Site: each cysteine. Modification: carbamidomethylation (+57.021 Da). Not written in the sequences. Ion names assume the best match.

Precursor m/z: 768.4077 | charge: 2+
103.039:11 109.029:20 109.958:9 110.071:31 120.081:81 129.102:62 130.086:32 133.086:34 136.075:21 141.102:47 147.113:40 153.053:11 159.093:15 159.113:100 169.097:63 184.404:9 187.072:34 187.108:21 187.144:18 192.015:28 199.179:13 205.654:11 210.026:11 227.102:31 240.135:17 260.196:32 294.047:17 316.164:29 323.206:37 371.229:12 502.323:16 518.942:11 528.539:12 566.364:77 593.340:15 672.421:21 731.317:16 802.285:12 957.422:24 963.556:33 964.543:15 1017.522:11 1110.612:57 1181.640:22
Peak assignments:
y1 +K: 147.113
y2 +L: 260.196
y4 +LE: 502.323
y6 +GI: 672.421
y8 +YQ: 963.556
y9 +F: 1110.612
y10 +A: 1181.640
b2 +AD: 187.072
y1-H2O: 129.102
y1-NH3: 130.086
y3-H2O: 371.229
int. APA: 240.135
int. PAF: 316.164
immonium F: 120.081
immonium Y: 136.075
ID: ADAPAFYQGILELK, probability 99%
Monoisotopic mass: 1534.8031 Da; Error: -1.5 ppm; Bonds covered: 8 of 13; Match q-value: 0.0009; Neutral mass: 1534.801 Da

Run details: The protease used was trypsin. Instrument of acquisition: Orbitrap Fusion. These are deconvoluted peaks, so an ion of higher charge, the precursor included, can appear at its 1+ m/z.